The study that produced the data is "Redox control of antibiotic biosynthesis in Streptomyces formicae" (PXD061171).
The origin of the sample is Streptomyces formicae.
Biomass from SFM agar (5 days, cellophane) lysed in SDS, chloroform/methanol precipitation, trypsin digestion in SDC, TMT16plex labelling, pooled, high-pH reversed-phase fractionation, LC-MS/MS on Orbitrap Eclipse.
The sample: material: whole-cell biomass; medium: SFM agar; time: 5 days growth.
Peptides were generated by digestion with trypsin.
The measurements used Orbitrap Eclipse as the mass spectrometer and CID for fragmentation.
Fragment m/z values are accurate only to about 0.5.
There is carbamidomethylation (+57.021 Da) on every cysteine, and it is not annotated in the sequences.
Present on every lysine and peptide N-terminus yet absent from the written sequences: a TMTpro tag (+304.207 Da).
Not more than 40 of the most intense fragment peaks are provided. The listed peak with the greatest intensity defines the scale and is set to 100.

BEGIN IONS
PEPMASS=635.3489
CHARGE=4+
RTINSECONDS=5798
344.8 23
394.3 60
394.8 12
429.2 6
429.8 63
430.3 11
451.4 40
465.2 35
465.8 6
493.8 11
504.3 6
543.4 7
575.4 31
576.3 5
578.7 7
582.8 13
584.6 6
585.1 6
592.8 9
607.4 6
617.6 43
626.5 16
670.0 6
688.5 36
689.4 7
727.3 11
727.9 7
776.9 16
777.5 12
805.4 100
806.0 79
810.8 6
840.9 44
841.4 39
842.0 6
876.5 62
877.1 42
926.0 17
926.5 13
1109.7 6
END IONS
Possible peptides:
  AQALVAAGVDFIVVDTAHGHSR 90%
Precursor mass error: -0.4 ppm; Bonds covered: 9 of 21; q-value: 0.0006; Protein: Inosine-5'-monophosphate dehydrogenase (guaB, A0A291QED6); Position in protein: 241-262; Observed mass: 2537.366 Da
What each peak is: 344.8 [b4^2], 493.8 [b8^2], 504.3 [b2], 575.4 [b3], 584.6 [y17^3], 670.0 [y12^2], 688.5 [b4], 689.4 [b4+i], 727.3 [y13^2], 776.9 [y14^2], 805.4 [y15^2], 840.9 [y16^2], 876.5 [y17^2], 926.0 [y18^2]